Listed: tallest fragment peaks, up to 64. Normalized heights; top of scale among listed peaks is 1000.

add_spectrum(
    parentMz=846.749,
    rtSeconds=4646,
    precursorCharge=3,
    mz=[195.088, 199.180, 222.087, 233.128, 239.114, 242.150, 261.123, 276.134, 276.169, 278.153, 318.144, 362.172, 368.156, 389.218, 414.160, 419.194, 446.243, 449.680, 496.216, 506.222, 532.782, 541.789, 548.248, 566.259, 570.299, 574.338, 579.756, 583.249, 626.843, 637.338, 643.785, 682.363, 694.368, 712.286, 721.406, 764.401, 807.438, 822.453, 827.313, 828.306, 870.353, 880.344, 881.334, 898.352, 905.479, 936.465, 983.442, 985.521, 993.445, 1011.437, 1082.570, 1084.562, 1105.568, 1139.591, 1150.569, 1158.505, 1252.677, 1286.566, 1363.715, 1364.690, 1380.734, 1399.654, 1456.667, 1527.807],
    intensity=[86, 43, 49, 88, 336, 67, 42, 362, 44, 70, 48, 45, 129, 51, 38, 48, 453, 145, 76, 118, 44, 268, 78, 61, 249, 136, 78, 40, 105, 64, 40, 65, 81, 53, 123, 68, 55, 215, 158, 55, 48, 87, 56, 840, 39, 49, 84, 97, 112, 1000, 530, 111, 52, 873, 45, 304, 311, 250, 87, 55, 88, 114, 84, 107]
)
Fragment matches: 1011.437 is b9, 1139.591 is y10, 898.352 is b8, 1082.570 is y9, 446.243 is y4, 276.134 is int FQ, 239.114 is b2, 1252.677 is y11, 1158.505 is b10, 541.789 is y9^2, 1286.566 is b11, 570.299 is y10^2, 822.453 is y7, 827.313 is b7, 449.680 is b8^2, 574.338 is y5, 368.156 is b3, 721.406 is y6, 506.222 is b9^2, 1399.654 is b12, 1527.807 is y13, 626.843 is y11^2, 985.521 is y8, 1380.734 is y12, 880.344 is b8-H2O, 1363.715 is y12-NH3, 983.442 is a9, 1456.667 is b13, 579.756 is b10^2, 496.216 is b4, 278.153 is y2, 764.401 is y13^2, 242.150 is int QL, 682.363 is y12-NH3^2, 637.338 is int PYTFK, 881.334 is b8-NH3, 712.286 is b6, 389.218 is int IFQ, 318.144 is int GPY, 870.353 is a8, 419.194 is int GPYT, 1150.569 is y20^2, 362.172 is int PYT, 532.782 is y9-H2O^2, 276.169 is int FK, 261.123 is y2-NH3, 643.785 is b11^2, 583.249 is b5, 414.160 is b7^2
Possible sequences: {"THEQSEDAIFQLGPYTFKPAMK": "99%"}
Mods: none
Formula: C115H172N28O35S
Calculated mass: 2537.2261 Da
Explained intensity: 90%
Bond coverage: 18 of 21
Source protein: Two component transcriptional regulator, winged helix family (Pden_2374, A1B4M0)
Residues: 123-144
Measured neutral mass: 2537.225 Da
Stretches of unproven order: T1-H2, P19-A20, M21-K22

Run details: organism=Paracoccus denitrificans SD1. Cell pellets lysed in detergent with heat and sonication, reduced (TCEP), alkylated (iodoacetamide), SP3 cleanup and tryptic digest, C18 desalting; nanoLC C18 reversed-phase, Orbitrap, data-independent acquisition. Experimental condition: material: cells. The digesting enzyme was trypsin. Mass spectrometer Orbitrap Exploris 480, fragmentation HCD.